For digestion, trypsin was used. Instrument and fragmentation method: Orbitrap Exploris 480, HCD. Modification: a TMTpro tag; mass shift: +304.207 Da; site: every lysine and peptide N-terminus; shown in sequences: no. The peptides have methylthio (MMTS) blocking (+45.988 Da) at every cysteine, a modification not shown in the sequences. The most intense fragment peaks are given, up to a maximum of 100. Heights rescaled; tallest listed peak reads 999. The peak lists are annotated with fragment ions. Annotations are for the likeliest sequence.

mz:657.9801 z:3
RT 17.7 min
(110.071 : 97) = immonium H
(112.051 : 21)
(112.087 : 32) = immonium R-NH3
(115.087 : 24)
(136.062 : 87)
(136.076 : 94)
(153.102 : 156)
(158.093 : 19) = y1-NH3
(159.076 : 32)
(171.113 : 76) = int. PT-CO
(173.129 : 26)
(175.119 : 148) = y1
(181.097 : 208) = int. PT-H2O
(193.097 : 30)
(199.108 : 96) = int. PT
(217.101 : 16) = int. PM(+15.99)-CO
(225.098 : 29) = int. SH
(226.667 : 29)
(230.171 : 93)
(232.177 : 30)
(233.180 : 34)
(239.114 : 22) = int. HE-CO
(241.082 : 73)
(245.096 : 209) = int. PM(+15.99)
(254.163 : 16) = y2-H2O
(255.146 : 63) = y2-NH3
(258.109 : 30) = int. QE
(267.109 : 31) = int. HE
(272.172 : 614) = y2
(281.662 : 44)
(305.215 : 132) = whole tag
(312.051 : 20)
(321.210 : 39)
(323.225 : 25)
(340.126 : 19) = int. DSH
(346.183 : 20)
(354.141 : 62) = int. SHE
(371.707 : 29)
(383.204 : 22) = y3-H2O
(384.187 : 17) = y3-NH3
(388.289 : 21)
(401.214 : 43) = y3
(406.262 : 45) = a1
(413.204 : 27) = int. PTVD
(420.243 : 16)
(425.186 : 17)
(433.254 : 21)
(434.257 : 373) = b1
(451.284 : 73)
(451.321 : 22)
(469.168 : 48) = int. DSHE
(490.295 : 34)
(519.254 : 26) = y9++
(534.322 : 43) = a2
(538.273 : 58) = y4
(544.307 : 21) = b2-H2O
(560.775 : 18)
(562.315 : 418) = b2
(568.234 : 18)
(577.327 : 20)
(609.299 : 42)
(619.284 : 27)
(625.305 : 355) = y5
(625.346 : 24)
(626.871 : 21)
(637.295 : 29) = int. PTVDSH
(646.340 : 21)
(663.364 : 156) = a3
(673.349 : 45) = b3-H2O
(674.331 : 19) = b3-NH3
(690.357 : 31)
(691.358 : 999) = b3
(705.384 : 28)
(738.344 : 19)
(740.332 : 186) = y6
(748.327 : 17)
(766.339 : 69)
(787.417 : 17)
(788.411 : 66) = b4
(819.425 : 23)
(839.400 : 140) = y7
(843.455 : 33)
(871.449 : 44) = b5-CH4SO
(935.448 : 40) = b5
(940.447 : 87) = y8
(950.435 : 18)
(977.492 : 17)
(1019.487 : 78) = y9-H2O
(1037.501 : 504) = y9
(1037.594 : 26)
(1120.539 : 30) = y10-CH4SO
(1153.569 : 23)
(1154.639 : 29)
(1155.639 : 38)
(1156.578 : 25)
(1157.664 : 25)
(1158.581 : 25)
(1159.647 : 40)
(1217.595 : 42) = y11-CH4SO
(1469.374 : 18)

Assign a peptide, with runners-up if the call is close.
- EQEPM(+15.99)PTVDSHEPR (prob. 0.99)

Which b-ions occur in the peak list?
b1, b2, b3, b4 and b5.

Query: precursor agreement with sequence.
From the calculated m/z, 657.9849, an error of -7.3 ppm follows.

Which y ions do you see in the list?
y1, y2, y3, y4, y5, y6, y7, y8 and y9.